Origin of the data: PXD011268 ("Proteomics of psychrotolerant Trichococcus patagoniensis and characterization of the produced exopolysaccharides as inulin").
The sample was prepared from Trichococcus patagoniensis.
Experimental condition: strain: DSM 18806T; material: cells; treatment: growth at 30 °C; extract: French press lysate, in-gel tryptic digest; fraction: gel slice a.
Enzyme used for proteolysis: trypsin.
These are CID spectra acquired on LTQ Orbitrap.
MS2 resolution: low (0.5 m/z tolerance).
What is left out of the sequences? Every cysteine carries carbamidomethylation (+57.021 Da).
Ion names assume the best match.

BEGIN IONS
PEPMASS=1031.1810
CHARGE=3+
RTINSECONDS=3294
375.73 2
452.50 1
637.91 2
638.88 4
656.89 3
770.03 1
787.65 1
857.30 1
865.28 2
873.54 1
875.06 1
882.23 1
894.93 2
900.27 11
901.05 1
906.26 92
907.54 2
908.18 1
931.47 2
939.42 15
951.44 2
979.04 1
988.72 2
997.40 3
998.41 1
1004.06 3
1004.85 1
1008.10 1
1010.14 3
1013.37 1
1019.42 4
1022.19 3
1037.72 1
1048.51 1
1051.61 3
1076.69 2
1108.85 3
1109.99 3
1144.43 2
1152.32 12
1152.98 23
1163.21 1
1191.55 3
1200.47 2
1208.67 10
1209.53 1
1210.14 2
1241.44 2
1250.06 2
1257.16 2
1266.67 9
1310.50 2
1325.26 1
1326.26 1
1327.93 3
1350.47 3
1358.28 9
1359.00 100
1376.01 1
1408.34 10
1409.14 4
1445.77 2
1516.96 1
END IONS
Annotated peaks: 1152.98: y22²⁺ | 1266.67: y24²⁺ | 1310.50: y25²⁺ | 1359.00: y26²⁺ | 906.26: y26³⁺ | 1408.34: y27²⁺ | 939.42: y27³⁺ | 900.27: y26-H2O³⁺ | 1051.61: b20-H2O²⁺
Candidates, best first:
- EM(ox)VPSDISNDEM(ox)IALALGNSVIKEGIEGK, highly likely, 90%
Modified residues: oxidation on M2 and oxidation on M12 | Chemical formula: C130H219N33O49S2 | Calculated mass: 3090.5101 Da | Precursor mass error: +3.6 ppm | Bond coverage: 5 of 28 | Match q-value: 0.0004 | Taxon: Trichococcus patagoniensis | Neutral mass: 3090.521 Da | Residues the ladder does not order: E1-M2, D6-I7, S8-K29